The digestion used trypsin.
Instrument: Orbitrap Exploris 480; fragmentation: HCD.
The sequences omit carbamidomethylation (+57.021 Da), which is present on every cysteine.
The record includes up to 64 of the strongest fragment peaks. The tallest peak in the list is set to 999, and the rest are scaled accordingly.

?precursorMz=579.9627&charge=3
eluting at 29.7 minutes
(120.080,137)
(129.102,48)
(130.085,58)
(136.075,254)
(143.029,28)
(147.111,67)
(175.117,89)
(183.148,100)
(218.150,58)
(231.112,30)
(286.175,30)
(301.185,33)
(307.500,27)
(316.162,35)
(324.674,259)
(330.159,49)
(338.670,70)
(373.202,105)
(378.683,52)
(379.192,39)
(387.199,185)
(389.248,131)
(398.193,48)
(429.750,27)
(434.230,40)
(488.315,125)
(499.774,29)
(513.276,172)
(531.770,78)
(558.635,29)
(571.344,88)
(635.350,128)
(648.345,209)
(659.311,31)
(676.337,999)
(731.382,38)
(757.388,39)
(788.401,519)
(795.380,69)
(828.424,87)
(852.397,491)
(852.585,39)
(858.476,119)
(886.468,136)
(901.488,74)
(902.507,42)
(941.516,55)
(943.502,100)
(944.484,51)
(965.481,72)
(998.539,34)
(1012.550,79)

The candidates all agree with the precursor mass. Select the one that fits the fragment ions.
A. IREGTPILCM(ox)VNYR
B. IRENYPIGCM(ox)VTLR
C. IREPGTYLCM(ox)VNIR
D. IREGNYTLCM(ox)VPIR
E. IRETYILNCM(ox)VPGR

Selected: B, IRENYPIGCM(ox)VTLR. Count the b and y ions that match: 1 for A, 15 for B, 3 for C, 1 for D and 1 for E.

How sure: very high, 99%
Peak identities: y1 +R = 175.117, y3 +TL = 389.248, y4 +V = 488.315, y5 +M(ox) = 635.350, y6 +C = 795.380, y6 2+ = 398.193, y7 +G = 852.397, y8 +I = 965.481, y9 2+ +P = 531.770, b4 = 513.276, b5 +Y = 676.337, b5 2+ = 338.670, b6 2+ +P = 387.199, b7 +I = 886.468, b8 +G = 943.502, y6-CH4SO = 731.382, y7-CH4SO = 788.401, y8-CH4SO = 901.488, y9-CH4SO = 998.539, y9-CH4SO 2+ = 499.774, b5-NH3 = 659.311, b5-NH3 2+ = 330.159, b6-NH3 2+ = 378.683, a5 = 648.345, a7 = 858.476, immonium Y = 136.075